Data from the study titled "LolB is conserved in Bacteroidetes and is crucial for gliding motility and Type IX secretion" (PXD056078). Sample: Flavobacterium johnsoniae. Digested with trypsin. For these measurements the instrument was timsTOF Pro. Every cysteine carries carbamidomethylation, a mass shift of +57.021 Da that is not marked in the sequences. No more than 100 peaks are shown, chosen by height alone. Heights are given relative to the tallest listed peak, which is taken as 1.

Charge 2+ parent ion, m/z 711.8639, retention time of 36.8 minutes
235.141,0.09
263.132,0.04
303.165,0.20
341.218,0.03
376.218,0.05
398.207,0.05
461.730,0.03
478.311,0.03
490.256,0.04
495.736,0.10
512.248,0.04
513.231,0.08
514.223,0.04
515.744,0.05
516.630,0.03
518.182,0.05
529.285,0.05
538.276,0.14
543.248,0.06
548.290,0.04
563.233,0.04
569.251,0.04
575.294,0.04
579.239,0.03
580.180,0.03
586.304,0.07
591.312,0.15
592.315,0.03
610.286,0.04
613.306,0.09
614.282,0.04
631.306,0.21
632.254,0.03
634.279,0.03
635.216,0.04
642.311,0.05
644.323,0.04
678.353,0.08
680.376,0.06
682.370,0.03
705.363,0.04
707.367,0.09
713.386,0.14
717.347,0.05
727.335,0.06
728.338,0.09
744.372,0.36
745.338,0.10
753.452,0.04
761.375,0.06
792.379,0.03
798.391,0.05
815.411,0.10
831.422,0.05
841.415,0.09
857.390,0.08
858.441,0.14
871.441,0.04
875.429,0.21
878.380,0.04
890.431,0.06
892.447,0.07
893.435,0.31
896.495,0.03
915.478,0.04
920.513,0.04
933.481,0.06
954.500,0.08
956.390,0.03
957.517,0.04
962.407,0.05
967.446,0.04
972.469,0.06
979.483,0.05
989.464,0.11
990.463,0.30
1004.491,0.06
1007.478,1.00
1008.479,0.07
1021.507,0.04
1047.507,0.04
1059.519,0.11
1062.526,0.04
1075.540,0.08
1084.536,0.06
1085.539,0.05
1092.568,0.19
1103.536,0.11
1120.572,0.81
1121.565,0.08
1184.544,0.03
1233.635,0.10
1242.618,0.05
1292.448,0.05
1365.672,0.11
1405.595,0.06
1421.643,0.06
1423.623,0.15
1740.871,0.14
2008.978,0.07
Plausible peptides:
1) YVINTSTNNIIGN: 0.99
Modifications: none | Elemental formula: C61H99N17O22 | Calculated monoisotopic mass: 1421.7151 Da | Mass error: -1.3 ppm | Intensity explained: 45% | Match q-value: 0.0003 | Source protein: SusC-like TonB-dependent receptor (Fjoh_0403, A5FMY7) | Position in protein: 882-894 | Organism: Flavobacterium johnsoniae | Cleavage: one end was not made by the enzyme | Order not shown by the fragments: Y1-I3, G12-N13
Assigned peaks:
ion	m/z
y3	303.165
y6	644.323
y9	933.481
y10	1047.507
b3	376.218
b4	490.256
b5	591.312
b6	678.353
b8	893.435
b9	1007.478
b10	1120.572
b11	1233.635
y12-NH3	1242.618
b7-H2O	761.375
b8-H2O	875.429
b9-H2O	989.464
b9-NH3	990.463
b10-NH3	1103.536
a2	235.141
a9	979.483
a10	1092.568
int NII	341.218
b5 isotope	592.315
b9 isotope	1008.479